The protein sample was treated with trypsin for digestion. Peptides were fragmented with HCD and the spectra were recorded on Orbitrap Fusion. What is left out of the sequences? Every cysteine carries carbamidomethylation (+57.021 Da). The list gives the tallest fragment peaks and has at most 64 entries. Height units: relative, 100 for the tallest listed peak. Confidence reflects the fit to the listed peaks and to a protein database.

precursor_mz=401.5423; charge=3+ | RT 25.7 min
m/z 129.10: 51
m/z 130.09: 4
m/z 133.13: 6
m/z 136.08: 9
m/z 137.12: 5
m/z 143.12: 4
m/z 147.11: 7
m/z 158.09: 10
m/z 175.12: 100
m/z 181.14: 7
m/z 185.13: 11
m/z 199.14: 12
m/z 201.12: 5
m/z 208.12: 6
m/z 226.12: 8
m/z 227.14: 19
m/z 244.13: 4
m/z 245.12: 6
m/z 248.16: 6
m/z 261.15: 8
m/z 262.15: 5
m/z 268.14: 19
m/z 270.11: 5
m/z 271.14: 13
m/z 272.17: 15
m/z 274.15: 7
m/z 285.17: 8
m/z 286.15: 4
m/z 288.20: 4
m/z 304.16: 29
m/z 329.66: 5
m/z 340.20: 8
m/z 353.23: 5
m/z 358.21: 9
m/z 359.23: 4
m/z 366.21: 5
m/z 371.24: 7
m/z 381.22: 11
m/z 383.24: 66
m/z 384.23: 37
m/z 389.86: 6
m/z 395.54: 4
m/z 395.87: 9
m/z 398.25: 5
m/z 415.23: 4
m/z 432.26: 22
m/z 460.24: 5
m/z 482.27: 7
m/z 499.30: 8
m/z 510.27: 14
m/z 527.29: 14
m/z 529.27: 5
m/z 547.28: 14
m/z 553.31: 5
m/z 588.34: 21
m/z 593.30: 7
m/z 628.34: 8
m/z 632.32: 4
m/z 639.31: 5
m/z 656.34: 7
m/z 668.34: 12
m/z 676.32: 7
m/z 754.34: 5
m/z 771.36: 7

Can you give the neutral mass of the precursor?
Computed: 1201.605 Da. Method: (m/z − 1.00728) × 3.

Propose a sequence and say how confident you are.
QRLEEDKER (0.99)

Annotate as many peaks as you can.
158.09 [y1-NH3], 175.12 [y1], 208.12 [y3-NH3^2], 268.14 [b2-NH3], 274.15 [y4^2], 285.17 [b2], 286.15 [y2-H2O], 304.16 [y2], 329.66 [y5-H2O^2], 381.22 [b3-NH3], 395.54 [p-H2O^3], 395.87 [p-NH3^3], 398.25 [b3], 415.23 [y3-NH3], 432.26 [y3], 499.30 [a4], 510.27 [b4-NH3], 527.29 [b4], 529.27 [y4-H2O], 547.28 [y4], 628.34 [a5], 639.31 [b5-NH3], 656.34 [b5], 676.32 [y5], 754.34 [b6-NH3], 771.36 [b6]